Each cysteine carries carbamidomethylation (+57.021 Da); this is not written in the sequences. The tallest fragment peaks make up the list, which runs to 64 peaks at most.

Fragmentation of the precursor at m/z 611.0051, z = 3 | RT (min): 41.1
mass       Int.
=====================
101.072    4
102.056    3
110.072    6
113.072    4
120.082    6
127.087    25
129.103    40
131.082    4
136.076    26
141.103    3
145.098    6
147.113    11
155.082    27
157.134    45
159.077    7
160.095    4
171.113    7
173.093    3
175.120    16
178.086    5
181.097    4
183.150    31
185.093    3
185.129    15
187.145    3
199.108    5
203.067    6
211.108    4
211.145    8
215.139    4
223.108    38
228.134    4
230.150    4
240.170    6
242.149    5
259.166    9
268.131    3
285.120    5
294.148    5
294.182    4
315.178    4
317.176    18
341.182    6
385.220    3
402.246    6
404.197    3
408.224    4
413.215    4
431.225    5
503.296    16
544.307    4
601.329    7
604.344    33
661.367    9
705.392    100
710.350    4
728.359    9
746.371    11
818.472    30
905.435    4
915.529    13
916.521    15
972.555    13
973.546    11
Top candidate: SDIKGGSTIGPITTTNLR - 99%
Elemental formula: C77H135N23O28; Theoretical neutral mass: 1829.9847 Da; Share of listed intensity explained: 34%; Neutral mass: 1829.993 Da; Order not fixed by the main ion series: S1-D2, I3-T8, N16-L17
Ions assigned: {"175.120": "y1+", "203.067": "b2+", "385.220": "y3-NH3+", "402.246": "y3+", "503.296": "y4+", "604.344": "y5+", "705.392": "y6+", "728.359": "b8-H2O+", "746.371": "b8+", "818.472": "y7+", "915.529": "y8+", "972.555": "y9+"}

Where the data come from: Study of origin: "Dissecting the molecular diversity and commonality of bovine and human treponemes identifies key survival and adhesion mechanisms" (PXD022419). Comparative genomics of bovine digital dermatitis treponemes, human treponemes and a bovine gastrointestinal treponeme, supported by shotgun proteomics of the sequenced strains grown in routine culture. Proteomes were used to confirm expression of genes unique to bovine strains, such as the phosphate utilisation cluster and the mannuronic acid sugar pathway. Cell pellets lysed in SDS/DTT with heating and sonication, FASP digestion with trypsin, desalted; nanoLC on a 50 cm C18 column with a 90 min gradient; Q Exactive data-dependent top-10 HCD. Experimental condition: organism: Treponema sp. T19; material: cell pellet. Proteolysis: trypsin. MS instrument: Q Exactive.